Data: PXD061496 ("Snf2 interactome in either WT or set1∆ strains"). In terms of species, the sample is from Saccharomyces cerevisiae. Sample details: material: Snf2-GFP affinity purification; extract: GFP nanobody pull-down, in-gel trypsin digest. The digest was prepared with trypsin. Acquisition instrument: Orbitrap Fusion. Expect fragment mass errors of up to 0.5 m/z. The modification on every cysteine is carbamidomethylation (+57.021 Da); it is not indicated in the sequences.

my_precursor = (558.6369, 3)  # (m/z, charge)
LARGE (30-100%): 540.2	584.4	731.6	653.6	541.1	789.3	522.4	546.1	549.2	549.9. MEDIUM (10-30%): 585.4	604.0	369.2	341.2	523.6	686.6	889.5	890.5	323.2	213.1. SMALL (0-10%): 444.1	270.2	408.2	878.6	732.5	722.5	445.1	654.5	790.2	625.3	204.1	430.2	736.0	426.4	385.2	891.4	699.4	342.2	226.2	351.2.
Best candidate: PDGVVVHRDDPALVGK (99%)
Mods: none
Chemical formula: C73H120N22O23
Precursor mass error: -0.5 ppm
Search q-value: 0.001
From protein: Transcription regulatory protein SNF6 (SNF6, P18888)
Protein positions: 201-216
Specificity: one end was not made by the enzyme
Order taken from the database: V6-R8, P11-L13, G15-K16
Marked peaks: 204.1 is y2; 213.1 is b2; 270.2 is b3; 341.2 is a4; 351.2 is b4-H2O; 369.2 is b4; 408.2 is y8 2+; 546.1 is b10 2+; 584.4 is y6; 585.4 is y6 13C; 604.0 is y11 2+; 653.6 is y12 2+; 686.6 is b13 2+; 699.4 is y7; 722.5 is y14-H2O 2+; 731.6 is y14 2+; 736.0 is b14 2+; 789.3 is y15 2+